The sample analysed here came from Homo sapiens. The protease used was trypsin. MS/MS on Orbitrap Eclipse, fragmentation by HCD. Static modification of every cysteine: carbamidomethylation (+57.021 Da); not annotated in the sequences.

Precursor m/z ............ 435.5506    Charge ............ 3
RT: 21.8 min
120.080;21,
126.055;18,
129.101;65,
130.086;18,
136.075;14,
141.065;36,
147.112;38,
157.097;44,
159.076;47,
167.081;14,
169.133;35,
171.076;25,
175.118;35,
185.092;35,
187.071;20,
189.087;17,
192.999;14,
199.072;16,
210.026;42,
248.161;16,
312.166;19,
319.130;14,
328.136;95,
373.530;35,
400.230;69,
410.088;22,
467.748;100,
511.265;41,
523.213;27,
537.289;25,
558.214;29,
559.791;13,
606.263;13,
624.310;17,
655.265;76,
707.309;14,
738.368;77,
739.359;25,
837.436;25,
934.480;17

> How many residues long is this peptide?
Residues: 12.

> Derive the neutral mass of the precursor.
1303.630 Da = 3 × (m/z − 1.00728).

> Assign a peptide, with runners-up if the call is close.
* GEPSPVNSHPQR | confident, 99%

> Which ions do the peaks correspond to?
175.118 = y1, 400.230 = y3, 537.289 = y4, 624.310 = y5, 738.368 = y6, 837.436 = y7, 934.480 = y8, 467.748 = y8 2+, 511.265 = y9 2+, 559.791 = y10 2+, 373.530 = y10 3+, 187.071 = b2, 159.076 = a2